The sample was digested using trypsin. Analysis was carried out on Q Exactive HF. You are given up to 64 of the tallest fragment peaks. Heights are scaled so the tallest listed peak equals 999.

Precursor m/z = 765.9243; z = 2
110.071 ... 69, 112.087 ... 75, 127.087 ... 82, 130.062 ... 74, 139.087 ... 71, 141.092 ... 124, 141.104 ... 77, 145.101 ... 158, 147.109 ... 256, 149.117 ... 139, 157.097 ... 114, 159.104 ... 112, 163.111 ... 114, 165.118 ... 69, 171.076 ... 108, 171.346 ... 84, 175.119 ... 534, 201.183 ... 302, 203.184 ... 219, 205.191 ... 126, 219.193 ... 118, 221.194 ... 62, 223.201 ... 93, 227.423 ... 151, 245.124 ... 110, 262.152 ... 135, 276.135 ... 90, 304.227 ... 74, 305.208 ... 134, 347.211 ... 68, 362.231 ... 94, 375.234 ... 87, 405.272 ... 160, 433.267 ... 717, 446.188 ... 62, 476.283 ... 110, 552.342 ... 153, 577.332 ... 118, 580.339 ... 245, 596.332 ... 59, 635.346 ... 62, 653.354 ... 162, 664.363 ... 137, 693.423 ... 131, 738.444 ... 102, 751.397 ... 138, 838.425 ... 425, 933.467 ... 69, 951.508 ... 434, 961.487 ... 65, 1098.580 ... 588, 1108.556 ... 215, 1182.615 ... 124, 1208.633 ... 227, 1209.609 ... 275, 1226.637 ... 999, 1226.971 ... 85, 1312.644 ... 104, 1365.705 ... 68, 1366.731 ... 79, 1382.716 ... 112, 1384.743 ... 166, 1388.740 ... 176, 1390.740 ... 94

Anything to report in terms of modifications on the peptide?
Yes. To be listed: an iTRAQ 8-plex tag on the N-terminus.

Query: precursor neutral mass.
(m/z − 1.00728) × 2 = 1529.834 Da.

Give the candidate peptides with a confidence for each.
(itraq8)-QFLSSSTTISR
Assignment confidence: 99%

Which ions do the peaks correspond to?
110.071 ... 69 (unknown), 112.087 ... 75 (Imm-R-NH3), 127.087 ... 82 (unknown), 130.062 ... 74 (unknown), 139.087 ... 71 (unknown), 141.092 ... 124 (unknown), 141.104 ... 77 (unknown), 145.101 ... 158 (unknown), 147.109 ... 256 (unknown), 149.117 ... 139 (unknown), 157.097 ... 114 (unknown), 159.104 ... 112 (unknown), 163.111 ... 114 (unknown), 165.118 ... 69 (unknown), 171.076 ... 108 (unknown), 171.346 ... 84 (unknown), 175.119 ... 534 (y_1), 201.183 ... 302 (unknown), 203.184 ... 219 (unknown), 205.191 ... 126 (unknown), 219.193 ... 118 (unknown), 221.194 ... 62 (unknown), 223.201 ... 93 (unknown), 227.423 ... 151 (unknown), 245.124 ... 110 (y_2-NH3), 262.152 ... 135 (y_2), 276.135 ... 90 (unknown), 304.227 ... 74 (unknown), 305.208 ... 134 (unknown), 347.211 ... 68 (unknown), 362.231 ... 94 (unknown), 375.234 ... 87 (y_3), 405.272 ... 160 (a_1), 433.267 ... 717 (b_1), 446.188 ... 62 (unknown), 476.283 ... 110 (y_4), 552.342 ... 153 (a_2), 577.332 ... 118 (y_5), 580.339 ... 245 (b_2), 596.332 ... 59 (unknown), 635.346 ... 62 (unknown), 653.354 ... 162 (unknown), 664.363 ... 137 (y_6), 693.423 ... 131 (b_3), 738.444 ... 102 (unknown), 751.397 ... 138 (y_7), 838.425 ... 425 (y_8), 933.467 ... 69 (unknown), 951.508 ... 434 (y_9), 961.487 ... 65 (unknown), 1098.580 ... 588 (y_10), 1108.556 ... 215 (unknown), 1182.615 ... 124 (unknown), 1208.633 ... 227 (unknown), 1209.609 ... 275 (unknown), 1226.637 ... 999 (unknown), 1226.971 ... 85 (unknown), 1312.644 ... 104 (unknown), 1365.705 ... 68 (unknown), 1366.731 ... 79 (unknown), 1382.716 ... 112 (unknown), 1384.743 ... 166 (unknown), 1388.740 ... 176 (unknown), 1390.740 ... 94 (unknown)